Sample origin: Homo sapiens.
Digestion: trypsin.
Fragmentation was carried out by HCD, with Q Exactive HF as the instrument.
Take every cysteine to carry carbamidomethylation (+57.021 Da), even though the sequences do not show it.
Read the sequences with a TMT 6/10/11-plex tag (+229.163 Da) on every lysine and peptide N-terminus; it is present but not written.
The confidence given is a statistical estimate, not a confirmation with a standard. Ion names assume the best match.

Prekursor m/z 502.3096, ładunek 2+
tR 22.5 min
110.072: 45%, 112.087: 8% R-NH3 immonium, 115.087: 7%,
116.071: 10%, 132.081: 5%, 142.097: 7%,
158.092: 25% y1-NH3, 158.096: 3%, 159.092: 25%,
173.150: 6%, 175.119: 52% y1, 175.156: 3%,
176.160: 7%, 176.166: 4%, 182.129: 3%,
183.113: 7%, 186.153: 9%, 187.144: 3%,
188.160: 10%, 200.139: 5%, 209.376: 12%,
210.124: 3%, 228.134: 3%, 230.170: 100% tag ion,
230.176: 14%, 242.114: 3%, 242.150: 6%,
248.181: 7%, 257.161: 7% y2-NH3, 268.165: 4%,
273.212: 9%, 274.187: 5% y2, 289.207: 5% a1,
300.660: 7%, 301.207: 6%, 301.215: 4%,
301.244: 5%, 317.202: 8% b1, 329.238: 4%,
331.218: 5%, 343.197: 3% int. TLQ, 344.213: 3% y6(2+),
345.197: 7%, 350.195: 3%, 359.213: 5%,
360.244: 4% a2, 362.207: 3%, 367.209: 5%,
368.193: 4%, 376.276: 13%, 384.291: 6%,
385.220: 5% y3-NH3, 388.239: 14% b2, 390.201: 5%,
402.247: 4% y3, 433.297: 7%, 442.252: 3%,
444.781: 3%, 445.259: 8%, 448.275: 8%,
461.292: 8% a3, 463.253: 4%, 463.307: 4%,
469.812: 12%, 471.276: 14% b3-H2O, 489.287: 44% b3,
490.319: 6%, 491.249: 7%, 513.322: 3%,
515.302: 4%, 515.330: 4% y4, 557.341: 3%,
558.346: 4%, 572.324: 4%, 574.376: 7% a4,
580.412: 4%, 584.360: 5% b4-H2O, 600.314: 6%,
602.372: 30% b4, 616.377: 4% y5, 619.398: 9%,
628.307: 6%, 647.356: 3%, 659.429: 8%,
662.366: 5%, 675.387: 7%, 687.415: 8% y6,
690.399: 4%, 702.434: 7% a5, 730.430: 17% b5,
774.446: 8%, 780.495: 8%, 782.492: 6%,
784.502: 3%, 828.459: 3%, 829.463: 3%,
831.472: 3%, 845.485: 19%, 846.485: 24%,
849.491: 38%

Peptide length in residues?
Residues: 7.

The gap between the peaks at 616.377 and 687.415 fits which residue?
Observed difference: 71.038. Matching residue: alanine (A). Residue mass: 71.037.

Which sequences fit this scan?
SATLQVR 0.99

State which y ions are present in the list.
y1, y2, y3, y4, y5 and y6.

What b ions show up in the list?
b1, b2, b3, b4 and b5.

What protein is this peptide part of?
RNA-binding protein NOB1 (NOB1, Q9ULX3), residues 382 to 388.